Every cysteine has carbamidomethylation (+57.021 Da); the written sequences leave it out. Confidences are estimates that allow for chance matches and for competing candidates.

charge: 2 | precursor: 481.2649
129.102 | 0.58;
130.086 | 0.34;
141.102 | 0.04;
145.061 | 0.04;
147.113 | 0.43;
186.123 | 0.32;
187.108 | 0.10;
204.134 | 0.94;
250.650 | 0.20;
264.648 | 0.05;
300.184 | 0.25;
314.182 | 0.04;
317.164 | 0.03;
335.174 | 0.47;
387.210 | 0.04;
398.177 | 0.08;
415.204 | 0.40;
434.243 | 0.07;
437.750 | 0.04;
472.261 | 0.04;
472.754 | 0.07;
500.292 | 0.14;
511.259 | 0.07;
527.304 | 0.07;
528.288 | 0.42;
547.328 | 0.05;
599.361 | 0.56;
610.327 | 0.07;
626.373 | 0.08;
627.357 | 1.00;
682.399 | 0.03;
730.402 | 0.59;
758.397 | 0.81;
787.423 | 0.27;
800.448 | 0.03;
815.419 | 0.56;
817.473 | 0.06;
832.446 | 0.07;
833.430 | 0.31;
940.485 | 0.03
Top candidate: SGNRIVMGK
ID confidence: 99%
Elemental formula: C39H72N14O12S
Explained intensity: 89%
Cleavages seen: 7 of 8
Neutral mass: 960.515 Da
Order not shown by the fragments: N3-R4
Peak assignments: y1-H2O (129.10); y1-NH3 (130.09); b2 (145.06); y1 (147.11); y2-H2O (186.12); y2-NH3 (187.11); y2 (204.13); b5 2+ (264.65); b6 2+ (314.18); y3-H2O (317.16); y3 (335.17); a4 (387.21); b4-NH3 (398.18); b4 (415.20); y4 (434.24); y8 2+ (437.75); precursor-H2O 2+ (472.26); precursor-NH3 2+ (472.75); a5 (500.29); b5-NH3 (511.26); b5 (528.29); y5 (547.33); a6 (599.36); b6-NH3 (610.33); b6 (627.36); a7 (730.40); b7 (758.40); a8 (787.42); y7-NH3 (800.45); b8 (815.42); y7 (817.47)

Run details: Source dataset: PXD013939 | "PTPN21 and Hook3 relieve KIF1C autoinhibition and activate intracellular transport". Sample source (organism): Homo sapiens. The digest was prepared with trypsin. Measured on Orbitrap Fusion.